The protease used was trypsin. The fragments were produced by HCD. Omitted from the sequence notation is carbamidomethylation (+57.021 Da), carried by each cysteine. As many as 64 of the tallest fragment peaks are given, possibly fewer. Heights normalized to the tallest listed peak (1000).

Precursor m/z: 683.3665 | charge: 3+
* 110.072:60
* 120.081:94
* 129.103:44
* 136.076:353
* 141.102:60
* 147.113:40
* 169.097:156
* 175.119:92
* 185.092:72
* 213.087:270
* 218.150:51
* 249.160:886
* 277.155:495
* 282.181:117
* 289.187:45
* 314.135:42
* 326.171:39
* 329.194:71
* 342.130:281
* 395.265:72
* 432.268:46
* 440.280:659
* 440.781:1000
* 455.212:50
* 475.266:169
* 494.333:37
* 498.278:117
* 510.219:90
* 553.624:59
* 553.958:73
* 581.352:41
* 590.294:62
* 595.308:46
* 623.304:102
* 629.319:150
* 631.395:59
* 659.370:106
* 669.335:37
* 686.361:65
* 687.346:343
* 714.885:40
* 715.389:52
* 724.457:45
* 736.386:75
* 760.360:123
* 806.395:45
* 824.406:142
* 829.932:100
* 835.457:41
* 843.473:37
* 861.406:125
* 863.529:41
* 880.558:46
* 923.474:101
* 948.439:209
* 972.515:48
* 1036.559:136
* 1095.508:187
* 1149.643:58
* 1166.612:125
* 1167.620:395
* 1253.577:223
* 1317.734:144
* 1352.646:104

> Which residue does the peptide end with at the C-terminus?
The residue is lysine (K).

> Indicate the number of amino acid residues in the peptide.
Its length is 18 residues.

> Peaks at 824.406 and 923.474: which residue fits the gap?
gap=99.068; residue=valine (V); residue mass=99.068

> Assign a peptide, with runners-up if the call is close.
YILPDEPAIIVHPN(deam)WAAK
Assignment confidence: almost certain

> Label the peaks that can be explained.
y1 +K 147.113, y2 +A 218.150, y3 +A 289.187, y4 +W 475.266, y5 +N(deam) 590.294, y6 +P 687.346, y7 +H 824.406, y8 +V 923.474, y9 +I 1036.559, y10 +I 1149.643, y12 +PA 1317.734, y12++ 659.370, y15++ +PDE 829.932, y15+++ 553.624, b2 +YI 277.155, y1-H2O 129.103, y13-H2O++ 714.885, a2 249.160, int PAI 282.181, int LPD 326.171, int PDE 342.130, int PAII 395.265, int LPDE 455.212, int PAIIV 494.333, int PDEPA 510.219, int PDEPAI 623.304, int PAIIVH 631.395, immonium H 110.072, immonium Y 136.076, y15+++ M+1 553.958, y13-H2O++ M+1 715.389